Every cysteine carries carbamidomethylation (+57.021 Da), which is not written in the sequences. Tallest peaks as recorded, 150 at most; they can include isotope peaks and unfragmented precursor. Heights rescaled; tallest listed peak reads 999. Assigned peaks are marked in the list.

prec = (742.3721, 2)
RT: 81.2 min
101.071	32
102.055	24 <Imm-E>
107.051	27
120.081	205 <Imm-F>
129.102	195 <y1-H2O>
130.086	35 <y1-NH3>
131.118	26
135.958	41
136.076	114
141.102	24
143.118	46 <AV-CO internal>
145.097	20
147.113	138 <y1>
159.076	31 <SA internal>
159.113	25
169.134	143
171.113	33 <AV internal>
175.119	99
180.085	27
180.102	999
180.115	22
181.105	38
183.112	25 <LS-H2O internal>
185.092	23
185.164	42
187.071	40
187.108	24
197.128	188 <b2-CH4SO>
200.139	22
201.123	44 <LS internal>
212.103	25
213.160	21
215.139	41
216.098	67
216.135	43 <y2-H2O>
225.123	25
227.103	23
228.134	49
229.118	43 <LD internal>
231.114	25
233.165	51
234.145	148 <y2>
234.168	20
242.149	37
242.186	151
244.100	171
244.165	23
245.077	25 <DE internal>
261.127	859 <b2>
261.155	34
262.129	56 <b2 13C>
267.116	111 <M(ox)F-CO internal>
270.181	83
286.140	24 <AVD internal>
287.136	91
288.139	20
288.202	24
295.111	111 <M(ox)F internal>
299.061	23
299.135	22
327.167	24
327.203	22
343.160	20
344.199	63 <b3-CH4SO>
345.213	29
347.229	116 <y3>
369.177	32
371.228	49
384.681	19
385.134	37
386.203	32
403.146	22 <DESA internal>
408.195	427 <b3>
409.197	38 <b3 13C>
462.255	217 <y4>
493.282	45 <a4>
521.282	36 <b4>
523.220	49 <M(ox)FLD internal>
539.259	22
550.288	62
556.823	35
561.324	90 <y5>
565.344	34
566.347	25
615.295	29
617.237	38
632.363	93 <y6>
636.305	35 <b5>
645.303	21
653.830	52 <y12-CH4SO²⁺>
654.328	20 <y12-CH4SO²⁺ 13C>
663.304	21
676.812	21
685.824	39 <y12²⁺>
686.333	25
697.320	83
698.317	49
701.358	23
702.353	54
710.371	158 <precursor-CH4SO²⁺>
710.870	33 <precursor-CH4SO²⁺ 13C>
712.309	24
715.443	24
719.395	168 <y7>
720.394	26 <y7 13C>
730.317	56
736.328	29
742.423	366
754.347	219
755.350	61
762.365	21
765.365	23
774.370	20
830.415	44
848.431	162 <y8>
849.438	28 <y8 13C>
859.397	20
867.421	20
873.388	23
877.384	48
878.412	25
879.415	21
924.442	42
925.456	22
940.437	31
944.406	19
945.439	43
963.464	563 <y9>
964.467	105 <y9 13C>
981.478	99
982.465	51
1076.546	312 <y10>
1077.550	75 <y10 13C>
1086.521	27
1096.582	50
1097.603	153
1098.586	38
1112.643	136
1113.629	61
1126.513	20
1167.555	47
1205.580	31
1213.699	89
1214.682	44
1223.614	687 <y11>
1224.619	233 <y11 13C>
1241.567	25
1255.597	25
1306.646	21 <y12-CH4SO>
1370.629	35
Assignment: IM(ox)FLDESAVDLSK (prob. 99%)
Mods: oxidation on M2
Molecular formula: C65H106N14O23S
Monoisotopic mass: 1482.7276 Da
Precursor error: +1.4 ppm
Share of listed intensity explained: 52%
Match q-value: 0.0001
Order not shown by the fragments: none
Another precursor seems to contribute: SGAAVPGFVMPPPVR, 2+, precursor 741.40. Ions: y1 175.12, b3 216.10, b4 287.14, b5 386.20, y5 565.34

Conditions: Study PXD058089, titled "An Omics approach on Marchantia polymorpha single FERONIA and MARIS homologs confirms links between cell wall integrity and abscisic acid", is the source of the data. Source species: Marchantia polymorpha. The sample: run type: fraction series; material: thallus with rhizoids; pooled conditions: Tak-1, Tak-2, Mpfer-1, Mpmri-1; extract: strong cation exchange fractionation; fraction: SCX fraction 5. The proteins underwent trypsin digestion. Instrument used: Q Exactive Plus. Fragmentation used: HCD.